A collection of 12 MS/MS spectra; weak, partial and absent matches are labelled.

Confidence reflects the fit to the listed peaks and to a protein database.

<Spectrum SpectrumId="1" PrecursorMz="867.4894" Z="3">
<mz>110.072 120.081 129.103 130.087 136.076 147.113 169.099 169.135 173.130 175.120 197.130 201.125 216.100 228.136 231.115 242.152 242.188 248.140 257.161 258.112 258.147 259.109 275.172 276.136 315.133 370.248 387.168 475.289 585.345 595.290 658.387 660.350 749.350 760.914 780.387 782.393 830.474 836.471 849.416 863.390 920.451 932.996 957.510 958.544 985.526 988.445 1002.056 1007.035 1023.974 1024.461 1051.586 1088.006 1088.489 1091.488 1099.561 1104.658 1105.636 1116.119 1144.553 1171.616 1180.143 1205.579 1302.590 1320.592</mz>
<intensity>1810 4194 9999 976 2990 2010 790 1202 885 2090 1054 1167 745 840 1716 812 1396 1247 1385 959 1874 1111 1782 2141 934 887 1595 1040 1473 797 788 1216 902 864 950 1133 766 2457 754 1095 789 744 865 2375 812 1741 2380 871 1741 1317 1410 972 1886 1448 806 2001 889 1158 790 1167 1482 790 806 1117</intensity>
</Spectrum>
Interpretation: unidentified

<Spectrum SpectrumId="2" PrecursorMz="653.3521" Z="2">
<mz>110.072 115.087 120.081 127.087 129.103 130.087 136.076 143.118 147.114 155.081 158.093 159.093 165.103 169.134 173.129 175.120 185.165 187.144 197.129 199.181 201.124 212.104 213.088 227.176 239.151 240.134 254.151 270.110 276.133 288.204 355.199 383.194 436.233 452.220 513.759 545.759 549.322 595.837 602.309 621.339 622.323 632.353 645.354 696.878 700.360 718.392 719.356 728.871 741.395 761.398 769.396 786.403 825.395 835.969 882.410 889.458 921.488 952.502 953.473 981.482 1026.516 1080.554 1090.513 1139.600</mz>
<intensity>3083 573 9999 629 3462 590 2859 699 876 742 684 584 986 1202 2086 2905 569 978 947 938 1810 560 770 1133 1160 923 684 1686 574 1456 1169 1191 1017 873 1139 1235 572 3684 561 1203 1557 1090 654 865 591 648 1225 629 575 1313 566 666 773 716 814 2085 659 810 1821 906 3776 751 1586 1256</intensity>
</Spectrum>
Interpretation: DLRN[Deamidated]QLLNYR (prob. 45%); alternatively DLRNQ[Deamidated]LLNYR (prob. 20%); alternatively other (prob. 35%)
Labelled peaks for the first candidate: 595.837 (y(9)²⁺); 175.120 (y(1)); 136.076 (imm Y); 201.124 (a(2)); 452.220 (y(3)); 158.093 (y(1)-NH3); 921.488 (y(7)); 741.395 (b(6))

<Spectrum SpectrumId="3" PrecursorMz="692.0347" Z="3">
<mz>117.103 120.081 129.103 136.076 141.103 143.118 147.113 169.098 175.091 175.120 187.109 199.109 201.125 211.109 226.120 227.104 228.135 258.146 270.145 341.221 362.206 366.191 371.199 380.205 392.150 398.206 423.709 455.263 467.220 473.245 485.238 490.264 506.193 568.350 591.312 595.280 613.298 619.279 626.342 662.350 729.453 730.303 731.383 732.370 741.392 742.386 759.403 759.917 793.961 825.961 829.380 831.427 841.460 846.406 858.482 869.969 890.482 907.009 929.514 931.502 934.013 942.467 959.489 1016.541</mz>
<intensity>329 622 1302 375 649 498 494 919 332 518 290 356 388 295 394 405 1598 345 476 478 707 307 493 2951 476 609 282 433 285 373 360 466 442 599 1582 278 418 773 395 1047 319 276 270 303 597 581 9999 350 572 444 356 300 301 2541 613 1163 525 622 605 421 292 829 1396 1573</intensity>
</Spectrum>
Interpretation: VQLNLM[Dioxidation]DLVSGIPATQSQK (prob. 90%)
PTMs: dioxidation on M6
Mass error: +2.2 ppm
Bonds covered: 15 of 18
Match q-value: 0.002
From protein: Laminin subunit beta-3 (LAMB3, Q13751)
Residues: 189-207
Species: Homo sapiens
Residues the ladder does not order: V1-Q2, G11-I12, S17-Q18
Labelled peaks: 759.403 (y(7)); 380.205 (y(7)²⁺); 846.406 (b(7)); 228.135 (b(2)); 591.312 (y(5)); 1016.541 (y(10)); 959.489 (b(8)); 129.103 (y(1)-H2O); 662.350 (y(6)); 169.098 (int(PA)); 942.467 (b(8)-NH3); 362.206 (y(3)); 141.103 (int(PA-CO)); 398.206 (int(PATQ)); 929.514 (y(9)); 568.350 (b(5)); 741.392 (y(7)-H2O); 147.113 (y(1)); 371.199 (y(7)-H2O²⁺); 341.221 (b(3)); 270.145 (int(PAT)); 392.150 (int(LM[Dioxidation]D)); 490.264 (y(4)); 506.193 (int(NLM[Dioxidation]D)); 455.263 (b(4)); 931.502 (a(8)); 613.298 (int(PATQSQ)); 485.238 (int(PATQS)); 829.380 (b(7)-NH3); 258.146 (y(2)-NH3); 211.109 (b(2)-NH3); 187.109 (int(VS)); 731.383 (b(6))

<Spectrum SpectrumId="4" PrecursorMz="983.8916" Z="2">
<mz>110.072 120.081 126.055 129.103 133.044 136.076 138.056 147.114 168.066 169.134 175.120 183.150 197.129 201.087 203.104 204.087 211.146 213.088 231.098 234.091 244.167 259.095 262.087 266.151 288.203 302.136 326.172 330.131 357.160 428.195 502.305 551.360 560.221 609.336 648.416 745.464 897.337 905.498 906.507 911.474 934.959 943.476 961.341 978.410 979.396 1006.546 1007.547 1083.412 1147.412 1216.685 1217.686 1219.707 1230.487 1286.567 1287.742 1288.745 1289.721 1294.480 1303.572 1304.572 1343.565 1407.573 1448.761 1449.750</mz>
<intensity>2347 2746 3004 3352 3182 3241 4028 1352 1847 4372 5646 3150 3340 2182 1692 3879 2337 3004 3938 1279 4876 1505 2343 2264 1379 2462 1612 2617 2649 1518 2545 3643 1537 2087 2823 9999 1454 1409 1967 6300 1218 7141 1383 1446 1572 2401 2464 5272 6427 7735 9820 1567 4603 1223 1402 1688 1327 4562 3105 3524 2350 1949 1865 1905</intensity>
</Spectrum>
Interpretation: TEAEELFGETM[Dioxidation]EM[Oxidation]MDR (prob. 15%); alternatively TEAEELFGETM[Dioxidation]EMM[Oxidation]DR (prob. 10%); alternatively TEAEELFGETMEM[Dioxidation]M[Oxidation]DR (prob. 10%); alternatively other (prob. 65%)
Labelled peaks for the first candidate: 1147.412 (y(9)); 175.120 (y(1)); 1083.412 (y(9)-CH4SO); 1230.487 (y(10)-CH4SO); 1294.480 (y(10)); 231.098 (b(2)); 213.088 (b(2)-H2O); 120.081 (imm F); 302.136 (b(3)); 1343.565 (y(11)-CH4SO); 1407.573 (y(11)); 203.104 (a(2)); 560.221 (b(5)); 961.341 (y(7))

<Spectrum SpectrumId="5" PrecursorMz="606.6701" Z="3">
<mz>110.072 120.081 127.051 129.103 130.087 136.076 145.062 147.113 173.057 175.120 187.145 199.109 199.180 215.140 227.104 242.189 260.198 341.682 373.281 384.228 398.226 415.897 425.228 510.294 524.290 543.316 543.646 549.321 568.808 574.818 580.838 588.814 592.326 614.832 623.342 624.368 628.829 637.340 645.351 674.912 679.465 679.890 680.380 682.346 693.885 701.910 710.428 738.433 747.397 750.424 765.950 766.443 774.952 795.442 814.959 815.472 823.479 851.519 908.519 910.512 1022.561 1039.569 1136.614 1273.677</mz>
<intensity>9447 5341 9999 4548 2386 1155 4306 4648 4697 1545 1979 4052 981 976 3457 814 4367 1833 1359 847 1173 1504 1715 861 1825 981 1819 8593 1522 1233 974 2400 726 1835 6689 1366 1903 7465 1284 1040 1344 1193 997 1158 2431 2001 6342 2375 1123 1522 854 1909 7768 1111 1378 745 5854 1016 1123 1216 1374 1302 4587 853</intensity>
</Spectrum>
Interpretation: GDPEALRDLLNNHILK (prob. 99%)
PTMs: none
Mass error: +4.9 ppm
Bonds covered: 9 of 15
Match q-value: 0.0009
From protein: Transforming growth factor-beta-induced protein ig-h3 (TGFBI, Q15582)
Residues: 298-313
Species: Homo sapiens
Peptide ends: one end was not made by the enzyme
Residues the ladder does not order: G1-D2, L6-L9, N11-H13
Labelled peaks: 110.072 (imm H); 549.321 (y(14)³⁺); 774.952 (y(13)²⁺); 710.428 (y(12)²⁺); 823.479 (y(14)²⁺); 173.057 (b(2)); 147.113 (y(1)); 129.103 (y(1)-H2O); 260.198 (y(2)); 145.062 (a(2)); 588.814 (b(11)-H2O²⁺); 130.087 (y(1)-NH3); 738.433 (y(6)); 701.910 (y(12)-NH3²⁺); 187.145 (y(3)²⁺); 766.443 (y(13)-NH3²⁺); 814.959 (y(14)-NH3²⁺); 373.281 (y(3)); 674.912 (y(11)²⁺); 851.519 (y(7)); 765.950 (y(13)-H2O²⁺); 242.189 (y(2)-H2O)

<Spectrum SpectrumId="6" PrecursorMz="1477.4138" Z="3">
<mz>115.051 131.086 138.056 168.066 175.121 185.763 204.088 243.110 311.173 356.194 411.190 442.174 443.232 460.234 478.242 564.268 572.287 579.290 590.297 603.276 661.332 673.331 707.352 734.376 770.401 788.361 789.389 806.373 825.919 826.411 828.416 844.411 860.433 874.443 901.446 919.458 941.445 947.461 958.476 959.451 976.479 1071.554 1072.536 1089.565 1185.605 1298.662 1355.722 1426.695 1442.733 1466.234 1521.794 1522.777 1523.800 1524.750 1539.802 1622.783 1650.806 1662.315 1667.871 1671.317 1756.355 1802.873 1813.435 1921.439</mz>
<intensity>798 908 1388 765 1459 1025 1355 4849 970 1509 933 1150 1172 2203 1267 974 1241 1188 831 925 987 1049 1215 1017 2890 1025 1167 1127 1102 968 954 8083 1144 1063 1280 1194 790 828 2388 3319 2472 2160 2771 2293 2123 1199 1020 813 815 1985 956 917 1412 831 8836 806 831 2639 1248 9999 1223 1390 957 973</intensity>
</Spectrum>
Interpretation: GGQLSFTDLGLPPTDHLQASFGFQTFQPSGILLDHQTW[Oxidation]TR (prob. 75%); alternatively other (prob. 25%)
Labelled peaks: 1671.317 (y(29)²⁺); 1539.802 (y(13)); 844.411 (y(6)); 243.110 (b(3)); 959.451 (y(7)); 770.401 (y(13)²⁺); 1072.536 (y(8)); 1662.315 (y(29)-H2O²⁺); 976.479 (b(10)); 958.476 (y(16)²⁺); 1089.565 (b(11)); 460.234 (y(3)-H2O); 1071.554 (b(11)-H2O); 1185.605 (y(9)); 1466.234 (y(25)²⁺); 356.194 (b(4)); 175.121 (y(1)); 901.446 (b(9)-H2O); 478.242 (y(3)); 1667.871 (y(14)); 572.287 (b(6)-H2O); 1756.355 (y(31)²⁺); 707.352 (y(5)); 919.458 (b(9)); 579.290 (y(4)); 443.232 (b(5)); 806.373 (b(8)); 825.919 (y(14)-NH3²⁺); 673.331 (b(7)-H2O); 788.361 (b(8)-H2O); 1355.722 (y(11)); 661.332 (int(PPTDHL)); 826.411 (y(6)-H2O); 1521.794 (y(13)-H2O); 411.190 (int(PPTD)); 1522.777 (y(13)-NH3); 590.297 (b(6)); 1650.806 (y(14)-NH3); 1442.733 (y(12)); 1622.783 (y(28)²⁺); 115.051 (b(2)); 941.445 (y(7)-H2O)

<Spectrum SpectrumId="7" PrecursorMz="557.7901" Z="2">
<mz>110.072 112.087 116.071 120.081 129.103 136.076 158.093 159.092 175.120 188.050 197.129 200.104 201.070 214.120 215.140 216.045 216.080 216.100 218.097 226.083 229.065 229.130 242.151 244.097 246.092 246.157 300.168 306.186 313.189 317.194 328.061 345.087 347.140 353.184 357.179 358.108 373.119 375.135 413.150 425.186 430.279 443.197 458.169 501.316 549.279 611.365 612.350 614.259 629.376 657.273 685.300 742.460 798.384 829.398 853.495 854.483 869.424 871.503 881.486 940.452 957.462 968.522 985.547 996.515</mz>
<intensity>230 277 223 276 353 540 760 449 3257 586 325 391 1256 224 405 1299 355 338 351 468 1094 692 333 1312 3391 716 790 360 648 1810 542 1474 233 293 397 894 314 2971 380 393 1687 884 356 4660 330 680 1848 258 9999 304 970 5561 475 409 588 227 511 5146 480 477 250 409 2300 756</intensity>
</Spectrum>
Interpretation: not identified

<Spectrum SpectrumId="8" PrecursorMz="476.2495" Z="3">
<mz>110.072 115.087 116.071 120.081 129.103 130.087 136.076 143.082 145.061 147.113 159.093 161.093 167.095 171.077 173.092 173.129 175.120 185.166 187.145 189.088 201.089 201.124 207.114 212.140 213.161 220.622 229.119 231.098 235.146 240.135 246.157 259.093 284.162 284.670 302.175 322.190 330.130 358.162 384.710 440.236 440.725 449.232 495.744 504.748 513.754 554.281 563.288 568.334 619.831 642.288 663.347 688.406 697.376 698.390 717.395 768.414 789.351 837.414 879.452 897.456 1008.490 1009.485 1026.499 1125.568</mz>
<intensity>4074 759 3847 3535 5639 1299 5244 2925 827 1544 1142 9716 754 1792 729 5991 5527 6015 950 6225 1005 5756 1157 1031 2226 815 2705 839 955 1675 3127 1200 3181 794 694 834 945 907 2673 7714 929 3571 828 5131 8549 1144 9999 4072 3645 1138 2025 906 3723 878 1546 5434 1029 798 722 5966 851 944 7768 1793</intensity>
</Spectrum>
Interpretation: TSLVEEAEKH[Carbamidomethyl]AR (prob. 90%)
PTMs: carbamidomethylation on H10
Mass error: +3.8 ppm
Bonds covered: 11 of 11
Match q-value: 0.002
From protein: Laminin subunit alpha-3 (LAMA3, Q16787)
Residues: 2136-2147
Species: Homo sapiens
Residues the ladder does not order: none
Labelled peaks: 563.288 (y(9)²⁺); 161.093 (a(2)); 513.754 (y(8)²⁺); 1026.499 (y(8)); 440.236 (y(3)); 189.088 (b(2)); 185.166 (int(LV-CO)); 173.129 (int(SL-CO)); 897.456 (y(7)); 201.124 (int(SL)); 175.120 (y(1)); 768.414 (y(6)); 504.748 (y(8)-H2O²⁺); 110.072 (imm H); 568.334 (y(4)); 697.376 (y(5)); 619.831 (y(10)²⁺); 449.232 (y(7)²⁺); 284.162 (b(3)-H2O); 246.157 (y(2)); 229.119 (int(VE)); 384.710 (y(6)²⁺); 213.161 (int(LV)); 663.347 (y(11)²⁺); 1125.568 (y(9)); 171.077 (b(2)-H2O); 259.093 (int(EE)); 554.281 (y(9)-H2O²⁺); 201.089 (int(EA)); 330.130 (int(EEA)); 1009.485 (y(8)-H2O+i); 358.162 (int(VEE)); 1008.490 (y(8)-H2O); 231.098 (int(EE-CO)); 220.622 (y(3)²⁺); 284.670 (y(4)²⁺); 173.092 (int(EA-CO)); 879.452 (y(7)-H2O); 302.175 (b(3))

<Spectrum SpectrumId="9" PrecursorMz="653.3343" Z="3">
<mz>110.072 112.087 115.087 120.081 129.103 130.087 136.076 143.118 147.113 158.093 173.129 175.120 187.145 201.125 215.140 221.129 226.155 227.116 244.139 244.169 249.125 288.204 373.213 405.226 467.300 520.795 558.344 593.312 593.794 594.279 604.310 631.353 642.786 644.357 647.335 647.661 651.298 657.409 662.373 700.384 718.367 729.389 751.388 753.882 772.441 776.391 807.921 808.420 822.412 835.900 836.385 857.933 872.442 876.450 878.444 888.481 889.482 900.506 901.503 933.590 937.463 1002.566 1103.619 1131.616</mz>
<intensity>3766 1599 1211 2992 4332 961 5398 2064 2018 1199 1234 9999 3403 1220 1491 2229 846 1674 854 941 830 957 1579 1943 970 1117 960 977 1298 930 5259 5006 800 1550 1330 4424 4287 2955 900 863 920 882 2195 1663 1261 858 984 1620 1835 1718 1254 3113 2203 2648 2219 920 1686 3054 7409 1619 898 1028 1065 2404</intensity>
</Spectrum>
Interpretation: SRAHAVEGQVEDVVGNLR, carrying a sodium ion in place of a proton (+21.982 Da) at an undetermined site (prob. 90%)
From protein: Laminin subunit beta-3 (LAMB3, Q13751)
Residues: 971-988
Species: Homo sapiens
Labelled peaks: 175.120 (y(1)); 604.310 (y(11)²⁺); 647.661 (p-NH3³⁺); 651.298 (b(12)²⁺); 110.072 (imm H); 857.933 (y(16)²⁺); 657.409 (y(6)); 751.388 (b(7)); 822.412 (y(15)²⁺); 835.900 (b(16)²⁺); 227.116 (b(2)-NH3); 753.882 (y(14)²⁺); 808.420 (b(8)); 112.087 (imm R-NH3); 647.335 (p-H2O³⁺); 593.794 (b(11)²⁺); 772.441 (y(7)); 158.093 (b(3)²⁺); 558.344 (y(5)); 288.204 (y(2)); 718.367 (y(13)²⁺); 244.139 (b(2)); 642.786 (b(12)-NH3²⁺)

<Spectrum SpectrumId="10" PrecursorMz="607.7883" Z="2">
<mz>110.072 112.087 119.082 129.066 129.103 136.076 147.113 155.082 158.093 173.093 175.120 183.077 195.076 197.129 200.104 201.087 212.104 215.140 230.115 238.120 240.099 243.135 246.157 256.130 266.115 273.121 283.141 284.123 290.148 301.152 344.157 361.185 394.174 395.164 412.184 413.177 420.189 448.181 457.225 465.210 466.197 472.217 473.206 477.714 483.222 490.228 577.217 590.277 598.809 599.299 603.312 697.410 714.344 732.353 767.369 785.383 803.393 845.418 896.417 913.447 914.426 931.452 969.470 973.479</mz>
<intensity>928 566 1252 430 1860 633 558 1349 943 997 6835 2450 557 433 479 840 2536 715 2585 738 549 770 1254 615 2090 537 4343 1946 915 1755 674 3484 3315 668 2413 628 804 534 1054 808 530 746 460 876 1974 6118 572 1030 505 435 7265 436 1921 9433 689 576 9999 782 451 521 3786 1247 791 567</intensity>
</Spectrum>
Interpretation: EAT[Dehydrated]QAEIEADR (prob. 85%); alternatively other (prob. 15%)
PTMs: dehydration on T3
Mass error: +3.7 ppm
Bonds covered: 9 of 10
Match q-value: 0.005
From protein: Laminin subunit gamma-2 (LAMC2, Q13753)
Residues: 833-843
Species: Homo sapiens
Residues the ladder does not order: E1-A2
Labelled peaks: 803.393 (y(7)); 732.353 (y(6)); 603.312 (y(5)); 175.120 (y(1)); 490.228 (y(4)); 283.141 (int(AT[Dehydrated]Q)); 914.426 (y(8)-NH3); 361.185 (y(3)); 394.174 (b(4)-H2O); 212.104 (int(T[Dehydrated]Q)); 183.077 (b(2)-H2O); 412.184 (b(4)); 266.115 (b(3)-H2O); 483.222 (b(5)); 284.123 (b(3)); 714.344 (y(6)-H2O); 155.082 (int(AT[Dehydrated])); 931.452 (y(8)); 457.225 (y(8)-H2O²⁺); 173.093 (a(2)); 158.093 (y(1)-NH3); 290.148 (y(2)); 201.087 (b(2)); 465.210 (b(5)-H2O); 243.135 (int(EI)); 472.217 (y(4)-H2O); 215.140 (int(EI-CO)); 344.157 (y(3)-NH3); 256.130 (a(3)); 785.383 (y(7)-H2O); 112.087 (imm R-NH3); 273.121 (y(2)-NH3); 466.197 (b(5)-NH3); 913.447 (y(8)-H2O); 200.104 (int(QA)); 473.206 (y(4)-NH3)

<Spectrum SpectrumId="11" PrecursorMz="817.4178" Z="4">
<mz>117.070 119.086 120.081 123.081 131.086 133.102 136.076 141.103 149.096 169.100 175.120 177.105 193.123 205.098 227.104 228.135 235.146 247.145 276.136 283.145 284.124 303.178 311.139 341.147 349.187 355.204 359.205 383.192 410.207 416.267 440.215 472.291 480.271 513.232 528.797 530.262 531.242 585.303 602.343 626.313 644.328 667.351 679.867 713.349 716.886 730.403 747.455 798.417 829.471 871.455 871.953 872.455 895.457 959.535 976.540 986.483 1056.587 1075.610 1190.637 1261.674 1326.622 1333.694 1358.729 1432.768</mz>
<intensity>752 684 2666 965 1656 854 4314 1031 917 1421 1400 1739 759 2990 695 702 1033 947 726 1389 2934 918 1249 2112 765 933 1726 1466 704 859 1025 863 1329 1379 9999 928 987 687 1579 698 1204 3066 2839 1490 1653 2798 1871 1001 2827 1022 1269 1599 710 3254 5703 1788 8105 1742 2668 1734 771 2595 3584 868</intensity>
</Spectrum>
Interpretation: N[Deamidated]SNTLLNLDPENVVFYVGGYPPDFKLPSR (prob. 65%); alternatively NSN[Deamidated]TLLNLDPENVVFYVGGYPPDFKLPSR (prob. 30%)
From protein: Laminin subunit alpha-3 (LAMA3, Q16787)
Residues: 2524-2552
Species: Homo sapiens
Labelled peaks for the first candidate: 528.797 (y(9)²⁺); 1056.587 (y(9)); 136.076 (imm Y); 959.535 (y(8)); 667.351 (y(12)²⁺); 120.081 (imm F); 1333.694 (y(12)); 341.147 (int(PEN)); 747.455 (y(6)); 986.483 (b(9)); 359.205 (y(3)); 716.886 (y(13)²⁺); 872.455 (y(15)²⁺+i); 175.120 (y(1)); 283.145 (int(FY-CO)); 513.232 (b(5)-H2O); 480.271 (y(8)²⁺); 871.953 (y(15)²⁺); 311.139 (int(FY)); 644.328 (b(6)); 440.215 (int(NLDP)); 871.455 (b(8)); 798.417 (y(14)²⁺); 531.242 (b(5)); 247.145 (int(VF)); 1432.768 (y(13)); 472.291 (y(4)); 1326.622 (b(12)); 410.207 (int(VFY)); 228.135 (y(4)-NH3²⁺); 626.313 (b(6)-H2O); 227.104 (int(PE)); 585.303 (int(PPDFK))

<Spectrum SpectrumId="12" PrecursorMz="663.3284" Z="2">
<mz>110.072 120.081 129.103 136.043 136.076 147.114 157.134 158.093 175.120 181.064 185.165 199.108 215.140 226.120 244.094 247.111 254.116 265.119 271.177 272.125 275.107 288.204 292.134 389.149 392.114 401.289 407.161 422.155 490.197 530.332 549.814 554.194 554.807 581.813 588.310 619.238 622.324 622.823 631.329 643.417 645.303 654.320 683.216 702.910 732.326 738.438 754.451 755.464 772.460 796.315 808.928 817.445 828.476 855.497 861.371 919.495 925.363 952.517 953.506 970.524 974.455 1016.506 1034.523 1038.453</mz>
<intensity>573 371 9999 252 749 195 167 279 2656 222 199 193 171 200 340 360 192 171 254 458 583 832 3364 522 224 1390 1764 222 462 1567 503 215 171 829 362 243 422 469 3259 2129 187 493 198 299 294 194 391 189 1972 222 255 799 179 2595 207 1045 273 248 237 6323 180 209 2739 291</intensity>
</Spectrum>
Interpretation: M[Dioxidation]KDM[Oxidation]ELELLR (prob. 90%)
PTMs: dioxidation on M1 and oxidation on M4
Mass error: +4.2 ppm
Bonds covered: 9 of 9
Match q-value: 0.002
From protein: Laminin subunit beta-3 (LAMB3, Q13751)
Residues: 1126-1135
Species: Homo sapiens
Residues the ladder does not order: none
Labelled peaks: 970.524 (y(8)-CH4SO); 292.134 (b(2)); 631.329 (p-CH4SO²⁺); 1034.523 (y(8)); 175.120 (y(1)); 855.497 (y(7)-CH4SO); 643.417 (y(5)); 772.460 (y(6)); 407.161 (b(3)); 530.332 (y(4)); 401.289 (y(3)); 919.495 (y(7)); 288.204 (y(2)); 581.813 (y(9)²⁺); 275.107 (b(2)-NH3); 389.149 (b(3)-H2O); 549.814 (y(9)-CH4SO²⁺); 654.320 (p-H2O²⁺); 490.197 (b(4)-CH4SO); 754.451 (y(6)-H2O); 732.326 (b(6)-CH4SO); 1038.453 (b(8)); 158.093 (y(1)-NH3); 925.363 (b(7)); 271.177 (y(2)-NH3); 136.043 (a(1)); 619.238 (b(5)-CH4SO); 392.114 (int(DM[Oxidation]E)); 554.194 (b(4)); 1016.506 (y(8)-H2O); 861.371 (b(7)-CH4SO); 974.455 (b(8)-CH4SO)

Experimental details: Derived from Homo sapiens. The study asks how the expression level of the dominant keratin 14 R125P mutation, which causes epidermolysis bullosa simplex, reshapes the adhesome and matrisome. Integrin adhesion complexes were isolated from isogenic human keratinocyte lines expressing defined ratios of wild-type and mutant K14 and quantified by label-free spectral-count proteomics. Protease for the digest: trypsin. The measurements were made on Q Exactive HF.